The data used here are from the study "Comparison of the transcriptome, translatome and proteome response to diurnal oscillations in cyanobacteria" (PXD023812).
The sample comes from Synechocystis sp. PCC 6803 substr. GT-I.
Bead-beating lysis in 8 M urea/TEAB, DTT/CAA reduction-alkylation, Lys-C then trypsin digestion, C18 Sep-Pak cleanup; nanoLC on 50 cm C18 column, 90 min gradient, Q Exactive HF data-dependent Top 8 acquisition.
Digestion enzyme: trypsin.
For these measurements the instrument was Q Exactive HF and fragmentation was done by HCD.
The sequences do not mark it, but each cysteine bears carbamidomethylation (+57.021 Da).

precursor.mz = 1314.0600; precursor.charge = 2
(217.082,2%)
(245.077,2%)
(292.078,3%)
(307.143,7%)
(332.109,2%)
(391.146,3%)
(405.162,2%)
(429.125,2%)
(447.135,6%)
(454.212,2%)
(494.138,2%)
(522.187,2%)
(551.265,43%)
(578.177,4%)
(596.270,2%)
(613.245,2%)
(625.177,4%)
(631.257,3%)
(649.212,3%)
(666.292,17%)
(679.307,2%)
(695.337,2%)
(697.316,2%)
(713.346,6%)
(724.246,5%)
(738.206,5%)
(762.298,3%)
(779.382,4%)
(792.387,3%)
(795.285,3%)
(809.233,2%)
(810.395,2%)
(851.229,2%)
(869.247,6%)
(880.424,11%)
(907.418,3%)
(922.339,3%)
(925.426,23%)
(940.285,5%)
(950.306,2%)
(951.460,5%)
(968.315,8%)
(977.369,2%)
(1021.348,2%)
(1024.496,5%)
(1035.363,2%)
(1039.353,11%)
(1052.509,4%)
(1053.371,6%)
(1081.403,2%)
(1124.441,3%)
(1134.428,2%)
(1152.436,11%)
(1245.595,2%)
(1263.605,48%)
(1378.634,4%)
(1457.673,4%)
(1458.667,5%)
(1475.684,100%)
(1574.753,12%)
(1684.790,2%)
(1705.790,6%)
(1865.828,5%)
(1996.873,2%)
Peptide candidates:
#1 AIN[Deamidated]ESDMCMVPDPNTATIDPFCK (0.90)
Elemental formula: C109H171N27O40S4
Calculated monoisotopic mass: 2626.1059 Da
Error: -0.2 ppm
Matched intensity: 74%
Bonds covered: 15 of 22
Order taken from the database: A1-D6, P13-N14, C22-K23
Marked peaks:
mz,ion
217.082,int. ES
245.077,int. N[Deamidated]E
292.078,int. MC
307.143,y2
332.109,int. N[Deamidated]ES
391.146,int. CMV
405.162,int. PFC
447.135,int. N[Deamidated]ESD
454.212,y3
494.138,int. SDMC
522.187,int. MCMV
551.265,y4
596.270,int. PDPNTA
613.245,b6-H2O
631.257,b6
666.292,y5
762.298,b7
779.382,y6
880.424,y7
951.460,y8
1035.363,b9-H2O
1052.509,y9
1053.371,b9
1124.441,a10
1134.428,b10-H2O
1152.436,b10
1245.595,y11-H2O
1263.605,y11
1378.634,y12
1457.673,y13-H2O
1458.667,y13-NH3
1475.684,y13
1574.753,y14
1705.790,y15
1865.828,y16
1996.873,y17